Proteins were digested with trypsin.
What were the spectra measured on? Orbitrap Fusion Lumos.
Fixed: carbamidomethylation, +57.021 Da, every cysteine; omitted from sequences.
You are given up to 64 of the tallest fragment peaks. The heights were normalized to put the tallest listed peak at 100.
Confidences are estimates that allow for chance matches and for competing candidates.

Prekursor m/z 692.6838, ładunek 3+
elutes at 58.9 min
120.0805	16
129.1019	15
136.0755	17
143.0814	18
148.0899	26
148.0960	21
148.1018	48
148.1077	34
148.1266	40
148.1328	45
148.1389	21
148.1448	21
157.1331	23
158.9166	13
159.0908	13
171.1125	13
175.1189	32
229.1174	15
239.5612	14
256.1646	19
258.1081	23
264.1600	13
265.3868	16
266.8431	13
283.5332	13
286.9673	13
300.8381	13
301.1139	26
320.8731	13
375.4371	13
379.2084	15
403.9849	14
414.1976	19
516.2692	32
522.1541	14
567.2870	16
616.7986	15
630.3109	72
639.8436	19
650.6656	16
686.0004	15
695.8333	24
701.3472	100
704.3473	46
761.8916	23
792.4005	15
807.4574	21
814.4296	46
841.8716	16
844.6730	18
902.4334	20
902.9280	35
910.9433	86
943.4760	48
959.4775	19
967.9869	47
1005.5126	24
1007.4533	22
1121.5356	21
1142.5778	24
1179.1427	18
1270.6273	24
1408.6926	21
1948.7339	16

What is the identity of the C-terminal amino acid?
Arginine, R.

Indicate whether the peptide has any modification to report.
Modifications to report: none.

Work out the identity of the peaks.
175.1189 y1, 516.2692 y4, 630.3109 y5, 701.3472 y6, 814.4296 y7, 943.4760 y8, 1142.5778 y10, 1270.6273 y11, 704.3473 y12^2, 910.9433 y16^2, 143.0814 b2, 256.1646 b3, 1005.5126 b10, 567.2870 b11^2, 695.8333 y12-NH3^2, 902.4334 y16-NH3^2, 229.1174 ID internal, 258.1081 QE internal, 301.1139 DNA internal, 379.2084 IHQ internal, 414.1976 AIDN internal, 120.0805 immonium F, 902.9280 y16-NH3^2 isotope

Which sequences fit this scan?
  AAIDNAIHQAQELANGFHR | confident

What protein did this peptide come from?
Uncharacterized protein YggE (yggE, P0ADS7), residues 160 to 178.

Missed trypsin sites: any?
It has none.